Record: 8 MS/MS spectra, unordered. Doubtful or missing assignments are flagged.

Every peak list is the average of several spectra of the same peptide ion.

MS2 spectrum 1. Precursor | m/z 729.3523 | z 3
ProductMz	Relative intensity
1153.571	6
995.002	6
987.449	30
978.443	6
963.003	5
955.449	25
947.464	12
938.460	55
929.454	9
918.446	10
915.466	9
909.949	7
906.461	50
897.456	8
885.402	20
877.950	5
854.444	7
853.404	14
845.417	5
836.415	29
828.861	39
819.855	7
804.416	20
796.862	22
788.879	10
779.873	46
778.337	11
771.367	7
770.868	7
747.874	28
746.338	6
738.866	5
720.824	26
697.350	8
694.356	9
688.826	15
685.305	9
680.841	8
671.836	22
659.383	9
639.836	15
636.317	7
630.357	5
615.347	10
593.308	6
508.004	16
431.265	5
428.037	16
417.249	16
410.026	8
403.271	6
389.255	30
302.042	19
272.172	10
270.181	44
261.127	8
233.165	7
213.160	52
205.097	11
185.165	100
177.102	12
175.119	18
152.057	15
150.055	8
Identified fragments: y1 +R at 175.12, y5 at 593.31, y6 +T at 694.36, y8 +SH at 918.45, y12 2+ at 685.31, y13 2+ +A at 720.82, y14 2+ +D at 778.34, y15 2+ +T at 828.86, y16 2+ +I at 885.40, y18 2+ +GF at 987.45, b2 +VL at 213.16, b3 +G at 270.18, b4 +F at 417.25, y6-CH4SO at 630.36, y8-CH4SO at 854.44, y12-H3PO4 2+ at 636.32, y13-H3PO4 2+ at 671.84, y13-CH4SO 2+ at 688.83, y14-CH4SO 2+ at 746.34, y15-H3PO4 2+ at 779.87, y15-CH4SO 2+ at 796.86, y15-H2O 2+ at 819.86, y16-H3PO4 2+ at 836.42, y16-CH4SO 2+ at 853.40, y17-H3PO4 2+ at 909.95, y18-H3PO4 2+ at 938.46, y18-CH4SO 2+ at 955.45, y18-H2O 2+ at 978.44, y19-H3PO4 2+ at 995.00, a2 at 185.17, a4 at 389.26, internal-GF-CO at 177.10, internal-GF at 205.10, internal-IM(+15.99) at 261.13, internal-LGFI at 431.27
Rank 1: VLGFITDAGGRT(+79.97)SHTSIM(+15.99)AR - moderate, 65%; VLGFITDAGGRTS(+79.97)HTSIM(+15.99)AR - very weak, 30%
Localization is not certain.
Organism: Escherichia coli

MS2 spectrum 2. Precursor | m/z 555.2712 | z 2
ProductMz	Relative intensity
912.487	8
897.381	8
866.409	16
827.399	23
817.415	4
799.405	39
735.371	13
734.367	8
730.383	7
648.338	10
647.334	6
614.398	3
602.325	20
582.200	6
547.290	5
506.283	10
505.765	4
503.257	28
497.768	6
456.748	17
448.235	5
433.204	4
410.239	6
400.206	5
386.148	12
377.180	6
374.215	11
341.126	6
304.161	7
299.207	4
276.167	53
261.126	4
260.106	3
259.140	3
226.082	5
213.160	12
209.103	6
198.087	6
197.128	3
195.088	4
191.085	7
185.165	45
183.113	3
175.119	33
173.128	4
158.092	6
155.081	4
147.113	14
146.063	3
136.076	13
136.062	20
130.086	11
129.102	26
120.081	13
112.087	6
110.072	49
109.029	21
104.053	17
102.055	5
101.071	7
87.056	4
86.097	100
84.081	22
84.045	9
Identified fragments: y1 +R at 175.12, y3 +AQ at 374.22, y4 +E at 503.26, y5 +V at 602.33, y6 +Q at 730.38, y7 +S(+79.97) at 897.38, b2 +VI at 213.16, y1-NH3 at 158.09, y7-H3PO4 at 799.41, y7-H3PO4 2+ at 400.21, y8-H3PO4 at 912.49, y8-H3PO4 2+ at 456.75, b4-H3PO4 at 410.24, a2 at 185.17, prec-H3PO4 2+ at 506.28, imm(E-H2O) at 84.05, imm(L/I) at 86.10, imm(Q) at 101.07, imm(E) at 102.06, imm(R-NH3) at 112.09
Rank 1: VIS(+79.97)QVEAQR - very strong, 99%
Organism: Escherichia coli

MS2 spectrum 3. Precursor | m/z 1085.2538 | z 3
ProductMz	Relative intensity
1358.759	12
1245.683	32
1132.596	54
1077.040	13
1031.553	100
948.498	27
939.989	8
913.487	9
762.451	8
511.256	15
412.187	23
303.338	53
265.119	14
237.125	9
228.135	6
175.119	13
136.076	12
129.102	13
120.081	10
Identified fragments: y1 +R at 175.12, y6 at 762.45, y9 +PGD at 1031.55, y10 +T at 1132.60, y11 +L at 1245.68, y12 +L at 1358.76, b2 +TY at 265.12, b3 +F at 412.19, b4 +V at 511.26, b18 2+ at 948.50, b18-NH3 2+ at 939.99, a2 at 237.13, internal-LN at 228.14, imm(F) at 120.08, imm(Y) at 136.08
Rank 1: TYFVLNGTSSSNKVVLNALLTPGDLVLFDR - strong, 90%
Organism: Escherichia coli

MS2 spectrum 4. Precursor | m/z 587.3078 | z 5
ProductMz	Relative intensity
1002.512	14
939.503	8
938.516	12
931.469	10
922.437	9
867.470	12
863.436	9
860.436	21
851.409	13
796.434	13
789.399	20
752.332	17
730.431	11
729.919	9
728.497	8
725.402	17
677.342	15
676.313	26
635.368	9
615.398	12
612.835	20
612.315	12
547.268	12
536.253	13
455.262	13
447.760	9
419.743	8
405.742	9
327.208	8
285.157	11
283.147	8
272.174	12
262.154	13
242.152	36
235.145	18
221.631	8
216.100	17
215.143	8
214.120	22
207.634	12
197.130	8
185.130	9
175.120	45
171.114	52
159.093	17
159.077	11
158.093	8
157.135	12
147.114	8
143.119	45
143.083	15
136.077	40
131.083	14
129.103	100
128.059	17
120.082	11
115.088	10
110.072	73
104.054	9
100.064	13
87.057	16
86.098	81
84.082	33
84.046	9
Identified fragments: y1 +R at 175.12, y5 at 615.40, y6 +L at 728.50, y1-NH3 at 158.09, imm(E-H2O) at 84.05, imm(K-NH3) at 84.08, imm(L/I) at 86.10, imm(N) at 87.06, imm(M) at 104.05, imm(H) at 110.07, imm(Y) at 136.08
Rank 1: VKTNYDHPSAM(+15.99)DHSLLLEHLQALKR - weak, 60%

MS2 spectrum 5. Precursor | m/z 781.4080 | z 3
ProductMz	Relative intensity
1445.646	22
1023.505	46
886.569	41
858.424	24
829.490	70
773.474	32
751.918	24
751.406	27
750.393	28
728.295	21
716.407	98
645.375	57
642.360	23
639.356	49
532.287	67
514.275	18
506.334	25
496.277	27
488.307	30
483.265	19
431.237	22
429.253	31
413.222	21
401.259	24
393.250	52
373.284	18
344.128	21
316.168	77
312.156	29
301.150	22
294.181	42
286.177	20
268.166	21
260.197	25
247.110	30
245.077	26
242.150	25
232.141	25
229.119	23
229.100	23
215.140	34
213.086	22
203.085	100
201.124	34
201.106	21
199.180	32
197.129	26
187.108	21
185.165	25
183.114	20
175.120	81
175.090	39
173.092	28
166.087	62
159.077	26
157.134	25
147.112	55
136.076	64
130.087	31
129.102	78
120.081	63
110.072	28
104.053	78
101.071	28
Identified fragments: y1 +R at 175.12, y2 +G at 232.14, y4 +QA at 431.24, y5 +T at 532.29, y6 +I at 645.38, y7 +A at 716.41, y8 +L at 829.49, b2 +VM(+15.99) at 247.11, b6 at 639.36, y4-H2O at 413.22, y5-H2O at 514.28, b2-CH4SO at 183.11, b2-H2O at 229.10, a3 at 316.17, internal-AIT-H2O at 268.17, internal-AIT at 286.18, internal-PPV at 294.18, internal-TQA at 301.15, internal-PPVV at 393.25, internal-MLLA at 429.25, internal-PPVVI at 506.33, imm(Q) at 101.07, imm(M) at 104.05
Rank 1: VM(+15.99)PPVVIEDASDMLLAITQAGR - strong, 90%
Organism: Escherichia coli

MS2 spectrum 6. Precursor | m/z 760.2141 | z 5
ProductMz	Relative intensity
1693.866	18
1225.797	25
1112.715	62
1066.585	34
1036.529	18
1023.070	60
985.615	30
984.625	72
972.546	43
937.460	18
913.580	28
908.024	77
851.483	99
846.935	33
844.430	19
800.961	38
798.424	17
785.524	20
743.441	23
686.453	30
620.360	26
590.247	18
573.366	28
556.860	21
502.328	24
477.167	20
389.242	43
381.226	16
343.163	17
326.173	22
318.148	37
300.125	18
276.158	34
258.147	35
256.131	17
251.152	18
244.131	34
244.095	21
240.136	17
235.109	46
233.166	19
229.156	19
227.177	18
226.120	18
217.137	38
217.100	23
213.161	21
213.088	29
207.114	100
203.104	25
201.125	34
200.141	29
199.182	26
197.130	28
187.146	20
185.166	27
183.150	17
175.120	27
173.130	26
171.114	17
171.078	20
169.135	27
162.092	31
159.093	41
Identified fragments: y2 +EK at 276.16, y3 +L at 389.24, y4 +L at 502.33, y5 +A at 573.37, y6 +L at 686.45, y7 +V at 785.52, y8 +Q at 913.58, y9 +A at 984.63, y10 +K at 1112.72, y10 2+ at 556.86, y11 +I at 1225.80, y22 3+ at 851.48, b2 +VI at 213.16, y2-H2O at 258.15, a2 at 185.17, y9 isotope at 985.62
Rank 1: VIPGELFVQFN(+0.98)FRFSTELTDETIKAQVLALLEK - strong, 90%

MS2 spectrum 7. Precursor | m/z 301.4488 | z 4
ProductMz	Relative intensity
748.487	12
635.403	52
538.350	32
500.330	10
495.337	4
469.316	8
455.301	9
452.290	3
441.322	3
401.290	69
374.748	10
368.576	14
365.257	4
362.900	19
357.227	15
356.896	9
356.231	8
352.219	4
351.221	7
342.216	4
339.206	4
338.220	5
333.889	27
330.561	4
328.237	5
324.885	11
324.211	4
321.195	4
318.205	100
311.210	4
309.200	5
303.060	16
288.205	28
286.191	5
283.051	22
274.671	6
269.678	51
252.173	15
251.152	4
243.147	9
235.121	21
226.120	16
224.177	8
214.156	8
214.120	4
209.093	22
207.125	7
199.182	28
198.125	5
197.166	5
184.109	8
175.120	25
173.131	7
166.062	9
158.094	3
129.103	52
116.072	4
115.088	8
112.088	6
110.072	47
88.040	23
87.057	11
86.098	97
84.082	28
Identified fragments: y1 +R at 175.12, y2 +I at 288.21, y3 +L at 401.29, y4 +H at 538.35, y4 2+ at 269.68, y5 +P at 635.40, y5 2+ at 318.21, y6 +I at 748.49, y6 2+ at 374.75, y8 2+ +KI at 495.34, y8 3+ at 330.56, y9 3+ +N at 368.58, b2 +VN at 214.12, b3 +K at 342.22, b4 +I at 455.30, y1-NH3 at 158.09, internal-PH-CO at 207.13, internal-PH at 235.12, internal-NK at 243.15, internal-HL at 251.15, internal-NKI at 356.23, internal-NKII at 469.32, imm(K-NH3) at 84.08, imm(L/I) at 86.10, imm(N) at 87.06, imm(H) at 110.07, imm(R-NH3) at 112.09
Rank 1: VNKIIPHLIR - very strong, 99%
Organism: Escherichia coli

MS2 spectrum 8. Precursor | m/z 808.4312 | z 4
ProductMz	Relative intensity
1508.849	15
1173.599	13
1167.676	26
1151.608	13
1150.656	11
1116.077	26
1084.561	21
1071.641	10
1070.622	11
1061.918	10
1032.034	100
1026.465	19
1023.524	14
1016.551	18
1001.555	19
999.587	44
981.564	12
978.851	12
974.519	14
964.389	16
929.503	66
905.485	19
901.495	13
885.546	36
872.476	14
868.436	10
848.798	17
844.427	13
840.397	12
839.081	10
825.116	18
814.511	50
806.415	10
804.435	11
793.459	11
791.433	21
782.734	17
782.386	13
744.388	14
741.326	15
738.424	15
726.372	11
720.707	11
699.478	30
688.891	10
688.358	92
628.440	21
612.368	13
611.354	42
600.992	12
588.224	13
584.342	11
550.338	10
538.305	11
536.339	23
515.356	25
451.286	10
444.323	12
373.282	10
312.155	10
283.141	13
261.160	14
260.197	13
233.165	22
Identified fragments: y2 +LK at 260.20, y3 +L at 373.28, y4 +A at 444.32, y5 +A at 515.36, y6 +L at 628.44, y7 +A at 699.48, y8 +D at 814.51, y9 +A at 885.55, y15 2+ at 744.39, b10 2+ at 550.34, b12 2+ +YN at 688.89, b13 2+ +V at 738.42, b14 3+ +H at 538.31, b15 2+ +M at 872.48, b16 3+ +G at 600.99, b17 2+ +F at 974.52, b18 2+ +D at 1032.03, b18 3+ at 688.36, b19 3+ +P at 720.71, b20 2+ +A at 1116.08, b21 2+ +N(+0.98) at 1173.60, b21 3+ at 782.73, b22 3+ +A at 806.42, b24 3+ +DA at 868.44, y12-H2O at 1150.66, b18-NH3 2+ at 1023.52
Rank 1: VLRDKLGFGIYNVHMGFDPAN(+0.98)ADALAALLK - strong, 95%
Organism: Escherichia coli

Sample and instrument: The specimen is from Escherichia coli. Fragmentation by HCD.